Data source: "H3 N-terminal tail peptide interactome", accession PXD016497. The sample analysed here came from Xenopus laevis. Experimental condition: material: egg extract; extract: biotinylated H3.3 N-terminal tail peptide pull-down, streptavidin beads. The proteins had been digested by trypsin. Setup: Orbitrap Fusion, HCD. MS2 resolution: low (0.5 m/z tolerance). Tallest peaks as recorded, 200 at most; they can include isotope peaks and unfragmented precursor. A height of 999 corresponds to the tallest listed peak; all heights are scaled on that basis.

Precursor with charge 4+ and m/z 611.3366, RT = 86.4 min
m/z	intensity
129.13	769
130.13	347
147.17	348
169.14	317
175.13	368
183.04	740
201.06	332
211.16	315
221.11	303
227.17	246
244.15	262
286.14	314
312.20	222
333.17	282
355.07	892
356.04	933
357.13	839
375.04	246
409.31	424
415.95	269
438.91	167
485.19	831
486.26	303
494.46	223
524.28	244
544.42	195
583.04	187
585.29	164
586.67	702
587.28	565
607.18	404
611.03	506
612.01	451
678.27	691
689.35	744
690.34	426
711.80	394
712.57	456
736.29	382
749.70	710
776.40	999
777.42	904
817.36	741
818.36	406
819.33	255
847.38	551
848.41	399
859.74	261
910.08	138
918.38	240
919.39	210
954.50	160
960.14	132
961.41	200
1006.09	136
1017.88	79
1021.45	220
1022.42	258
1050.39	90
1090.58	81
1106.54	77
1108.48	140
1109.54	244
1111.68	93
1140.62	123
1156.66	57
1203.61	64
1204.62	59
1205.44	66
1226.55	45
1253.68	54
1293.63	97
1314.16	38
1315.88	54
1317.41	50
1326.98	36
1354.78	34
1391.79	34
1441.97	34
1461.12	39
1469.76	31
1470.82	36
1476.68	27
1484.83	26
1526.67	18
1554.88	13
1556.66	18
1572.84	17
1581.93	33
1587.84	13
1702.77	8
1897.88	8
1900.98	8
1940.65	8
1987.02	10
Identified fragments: y1-H2O at 129.13 | y1 at 147.17 | a2 at 169.14 | y3(2+) at 183.04 | y7(2+) at 409.31 | y4 at 494.46 | b5 at 524.28 | y11(2+) or y17(3+) at 678.27 | y18(3+) at 711.80 | y19(3+) at 749.70 | y7 at 817.36 | y7 M+1 at 818.36 | y14(2+) at 859.74 | b16(2+) at 918.38 | y8 at 954.50 | y16(2+) at 960.14 | y9 at 1140.62 | y10 at 1253.68 | y11 at 1354.78 | b13-H2O at 1470.82 | y13 at 1581.93
Proposed peptide: VPLTLAEHINTLWHPLLEMSK [almost certain, 99%]
Modified residues: none
Elemental formula: C113H180N28O30S
Calculated mass: 2441.3141 Da
Error: +1.3 ppm
Matched intensity: 28%
Bond coverage: 14 of 20
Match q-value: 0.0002
Observed mass: 2441.317 Da
Order not fixed by the main ion series: V1-P2, T4-L5, A6-E7, I9-N10, P15-L16, M19-S20